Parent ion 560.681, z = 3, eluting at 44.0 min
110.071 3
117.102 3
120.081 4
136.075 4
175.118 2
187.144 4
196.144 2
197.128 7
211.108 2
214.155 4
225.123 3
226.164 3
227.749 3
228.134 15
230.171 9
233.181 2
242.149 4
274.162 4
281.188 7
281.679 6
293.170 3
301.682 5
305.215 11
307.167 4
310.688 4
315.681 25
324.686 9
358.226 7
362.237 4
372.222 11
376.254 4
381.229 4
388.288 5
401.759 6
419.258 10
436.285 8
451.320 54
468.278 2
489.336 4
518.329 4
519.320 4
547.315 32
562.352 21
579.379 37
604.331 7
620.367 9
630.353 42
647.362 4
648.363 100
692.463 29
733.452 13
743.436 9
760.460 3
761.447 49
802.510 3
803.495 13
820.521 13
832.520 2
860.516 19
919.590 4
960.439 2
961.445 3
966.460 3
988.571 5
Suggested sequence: [TMTpro]-GGQTIVQLQK[TMTpro]
Certainty: 0.99
Other possibilities: n/a
Modifications: a TMTpro tag on the N-terminus and a TMTpro tag on K10; Monoisotopic mass: 1679.0227 Da; Intensity explained: 73%; Measured neutral mass: 1679.021 Da; Stretches of unproven order: none
Identified fragments:
451.320: y1
226.164: y1^2
579.379: y2
692.463: y3
820.521: y4
919.590: y5
362.237: b1
419.258: b2
547.315: b3
648.363: b4
761.447: b5
860.516: b6
988.571: b7
562.352: y2-17
281.679: y2-17^2
802.510: y4-18
803.495: y4-17
630.353: b4-18
743.436: b5-18
519.320: a3
620.367: a4
733.452: a5
832.520: a6
214.155: internal QL-28
228.134: internal VQ
242.149: internal QL
305.215: intact tag

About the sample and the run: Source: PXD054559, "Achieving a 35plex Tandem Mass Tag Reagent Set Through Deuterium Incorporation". The biological material was derived from Homo sapiens. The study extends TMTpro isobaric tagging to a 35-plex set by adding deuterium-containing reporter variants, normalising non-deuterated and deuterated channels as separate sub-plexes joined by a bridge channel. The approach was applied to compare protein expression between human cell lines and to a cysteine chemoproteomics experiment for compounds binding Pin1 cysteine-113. Experimental condition: material: cells. Protein digestion was performed with trypsin. Fragmentation = HCD.